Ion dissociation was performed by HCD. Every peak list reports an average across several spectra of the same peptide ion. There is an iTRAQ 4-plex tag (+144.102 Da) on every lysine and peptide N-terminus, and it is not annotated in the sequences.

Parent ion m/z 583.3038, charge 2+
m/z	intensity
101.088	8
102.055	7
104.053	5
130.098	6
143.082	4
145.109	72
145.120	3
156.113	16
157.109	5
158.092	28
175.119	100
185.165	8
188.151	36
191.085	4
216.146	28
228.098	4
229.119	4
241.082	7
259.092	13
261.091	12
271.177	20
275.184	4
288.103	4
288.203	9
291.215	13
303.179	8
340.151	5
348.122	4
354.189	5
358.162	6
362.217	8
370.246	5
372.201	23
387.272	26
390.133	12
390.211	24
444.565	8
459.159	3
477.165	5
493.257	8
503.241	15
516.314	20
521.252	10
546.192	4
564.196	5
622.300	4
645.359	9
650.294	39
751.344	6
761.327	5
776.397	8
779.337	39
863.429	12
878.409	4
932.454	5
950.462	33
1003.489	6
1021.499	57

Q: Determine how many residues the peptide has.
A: Length: 9 residues.

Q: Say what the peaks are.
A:
* 102.055 = immonium E
* 104.053 = immonium M
* 145.109 = tag ion
* 157.109 = y1-H2O
* 158.092 = y1-NH3
* 175.119 = y1
* 188.151 = a1
* 216.146 = b1
* 229.119 = internal EV
* 241.082 = internal EE-H2O
* 259.092 = internal EE
* 261.091 = internal ME
* 271.177 = y2-NH3
* 275.184 = a2
* 288.203 = y2
* 303.179 = b2
* 340.151 = internal EEV-H2O
* 348.122 = internal SME
* 358.162 = internal EEV
* 362.217 = a3
* 370.246 = y3-NH3
* 372.201 = b3-H2O
* 387.272 = y3
* 390.133 = internal MEE
* 390.211 = b3
* 477.165 = internal SMEE
* 493.257 = a4
* 503.241 = b4-H2O
* 516.314 = y4
* 521.252 = b4
* 622.300 = a5
* 645.359 = y5
* 650.294 = b5
* 751.344 = a6
* 761.327 = b6-H2O
* 776.397 = y6
* 779.337 = b6
* 863.429 = y7
* 878.409 = b7
* 932.454 = y8-H2O
* 950.462 = y8

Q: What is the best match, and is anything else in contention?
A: ASSMEEVLR
Est. probability: 99%

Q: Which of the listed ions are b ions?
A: b1, b2, b3, b4, b5, b6 and b7.

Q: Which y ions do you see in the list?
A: y1, y2, y3, y4, y5, y6, y7 and y8.

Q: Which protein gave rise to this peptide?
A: Glycerate dehydrogenase HPR, peroxisomal (HPR, Q9C9W5), residues 227 to 235.